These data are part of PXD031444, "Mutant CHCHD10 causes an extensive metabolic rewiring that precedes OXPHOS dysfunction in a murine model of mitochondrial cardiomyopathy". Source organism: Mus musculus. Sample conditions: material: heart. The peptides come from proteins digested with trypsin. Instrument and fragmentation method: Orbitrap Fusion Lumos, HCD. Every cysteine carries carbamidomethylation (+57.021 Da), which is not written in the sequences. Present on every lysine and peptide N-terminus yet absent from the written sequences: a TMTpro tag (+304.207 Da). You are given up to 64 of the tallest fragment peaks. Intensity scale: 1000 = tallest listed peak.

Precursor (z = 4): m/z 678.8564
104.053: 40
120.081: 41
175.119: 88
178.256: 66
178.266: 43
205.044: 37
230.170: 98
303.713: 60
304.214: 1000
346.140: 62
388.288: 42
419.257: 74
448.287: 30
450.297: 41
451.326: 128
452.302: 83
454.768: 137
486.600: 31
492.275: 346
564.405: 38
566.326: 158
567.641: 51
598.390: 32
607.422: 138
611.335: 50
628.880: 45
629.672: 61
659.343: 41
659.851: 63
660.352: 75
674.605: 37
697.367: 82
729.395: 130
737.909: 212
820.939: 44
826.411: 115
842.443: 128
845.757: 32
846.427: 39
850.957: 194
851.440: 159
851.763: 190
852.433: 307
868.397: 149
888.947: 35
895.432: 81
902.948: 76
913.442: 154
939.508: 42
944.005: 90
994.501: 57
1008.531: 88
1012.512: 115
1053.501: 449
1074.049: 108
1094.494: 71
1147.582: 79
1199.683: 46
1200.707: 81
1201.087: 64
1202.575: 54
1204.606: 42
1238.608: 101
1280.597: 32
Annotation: 175.119 = y1 +R, 607.422 = y2 +K, 304.214 = y2 2+, 454.768 = y4 2+ +WD, 611.335 = y7 2+ +PSE, 737.909 = y9 2+ +PR, 492.275 = y9 3+, 850.957 = y11 2+ +PE, 567.641 = y11 3+, 944.005 = y13 2+ +SV, 629.672 = y13 3+, 1008.531 = y14 2+ +E, 1074.049 = y15 2+ +M, 1147.582 = y16 2+ +F, 419.257 = b1 +N, 566.326 = b2 +F, 697.367 = b3 +M, 826.411 = b4 +E, 913.442 = b5 +S, 1012.512 = b6 +V, 1238.608 = b8 +PE, 902.948 = b13 2+, 1053.501 = b15 2+ +WD, 729.395 = y9-NH3 2+, 842.443 = y11-NH3 2+, 895.432 = b5-H2O, 994.501 = b6-H2O, 674.605 = precursor-NH3 4+, 104.053 = immonium M, 120.081 = immonium F
Peptide: NFMESVPEPRPSEWDKR
Confidence: 0.99
PTMs: only the fixed ones
Mass error: -0.8 ppm
Explained intensity: 65%
Cleavages seen: 11 of 16
Source protein: Protein 4.1 (Epb41, P48193)
Location: 685-701
Taxon: Mus musculus
Neutral mass: 2711.396 Da
Stretches of unproven order: P7-E8, P9-R10, P11-E13, W14-D15